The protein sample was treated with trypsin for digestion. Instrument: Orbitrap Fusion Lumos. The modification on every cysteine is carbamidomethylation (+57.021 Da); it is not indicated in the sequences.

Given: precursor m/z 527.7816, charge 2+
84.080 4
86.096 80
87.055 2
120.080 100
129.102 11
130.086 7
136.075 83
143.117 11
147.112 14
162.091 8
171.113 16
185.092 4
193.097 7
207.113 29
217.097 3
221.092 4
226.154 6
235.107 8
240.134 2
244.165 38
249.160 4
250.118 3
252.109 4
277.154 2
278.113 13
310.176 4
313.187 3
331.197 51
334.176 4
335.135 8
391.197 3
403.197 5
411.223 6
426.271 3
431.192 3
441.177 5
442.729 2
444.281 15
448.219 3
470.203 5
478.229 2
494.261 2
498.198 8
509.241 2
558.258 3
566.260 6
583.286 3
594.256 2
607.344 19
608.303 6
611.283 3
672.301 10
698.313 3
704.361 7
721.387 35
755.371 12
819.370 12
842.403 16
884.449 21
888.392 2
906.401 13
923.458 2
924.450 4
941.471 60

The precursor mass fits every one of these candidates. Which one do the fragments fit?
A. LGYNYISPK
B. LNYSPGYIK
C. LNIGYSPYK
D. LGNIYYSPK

Answer: A
Tally of matched b and y ions: 13 for A, 4 for B, 4 for C and 8 for D.

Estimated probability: 0.99
Annotated peaks: imm K-NH3 at 84.08; imm L/I at 86.10; imm N at 87.06; y1-H2O+ at 129.10; y1-NH3+ at 130.09; imm Y at 136.08; a2+ at 143.12; y1+ at 147.11; b2+ at 171.11; internal-SP at 185.09; internal-GY-CO at 193.10; internal-GY at 221.09; y2-H2O+ at 226.15; y2+ at 244.17; internal-YI-CO at 249.16; internal-YN-CO at 250.12; internal-YI at 277.15; internal-YN at 278.11; y3-H2O+ at 313.19; y3+ at 331.20; b3+ at 334.18; internal-GYN at 335.14; internal-NYI at 391.20; y4-H2O+ at 426.27; b4-NH3+ at 431.19; internal-YNY at 441.18; y7++ at 442.73; y4+ at 444.28; b4+ at 448.22; internal-NYIS at 478.23; internal-GYNY at 498.20; a5+ at 583.29; b5-NH3+ at 594.26; y5+ at 607.34; b5+ at 611.28; y6-NH3+ at 704.36; y6+ at 721.39; y7+ at 884.45; y8-H2O+ at 923.46; y8-NH3+ at 924.45; y8+ at 941.47
Further peaks fit a co-eluting peptide: FSFNM(ox)TYK [z=2] - b2+ at 235.11; y2+ at 310.18; y3+ at 411.22; y4+ at 558.26; y5+ at 672.30; y6+ at 819.37; y7+ at 906.40